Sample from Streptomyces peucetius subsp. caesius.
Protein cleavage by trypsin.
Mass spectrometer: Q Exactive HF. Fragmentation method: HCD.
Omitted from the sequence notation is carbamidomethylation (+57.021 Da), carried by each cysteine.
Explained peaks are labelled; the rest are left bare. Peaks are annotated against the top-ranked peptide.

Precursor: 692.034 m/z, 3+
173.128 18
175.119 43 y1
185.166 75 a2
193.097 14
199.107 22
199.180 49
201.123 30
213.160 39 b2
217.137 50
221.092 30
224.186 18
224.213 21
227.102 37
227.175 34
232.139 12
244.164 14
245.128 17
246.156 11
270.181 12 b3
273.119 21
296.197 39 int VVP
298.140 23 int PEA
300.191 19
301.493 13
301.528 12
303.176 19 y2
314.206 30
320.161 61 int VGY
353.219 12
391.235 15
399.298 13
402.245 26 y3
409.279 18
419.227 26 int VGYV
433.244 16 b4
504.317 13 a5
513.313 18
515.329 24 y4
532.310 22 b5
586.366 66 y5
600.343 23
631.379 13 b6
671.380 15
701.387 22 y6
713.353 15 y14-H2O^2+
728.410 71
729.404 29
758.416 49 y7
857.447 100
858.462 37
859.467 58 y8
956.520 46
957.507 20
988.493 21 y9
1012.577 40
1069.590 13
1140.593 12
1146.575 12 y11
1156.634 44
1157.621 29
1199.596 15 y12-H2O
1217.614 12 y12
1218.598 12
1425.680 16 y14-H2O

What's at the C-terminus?
Arginine, i.e. R.

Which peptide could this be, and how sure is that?
LVGYVVPEAGTETGDALVQR
Confidence: very strong, 99%

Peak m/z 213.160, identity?
You are looking at b2 at m/z 213.160, which corresponds to the first 2 residues (LV), charge 1+.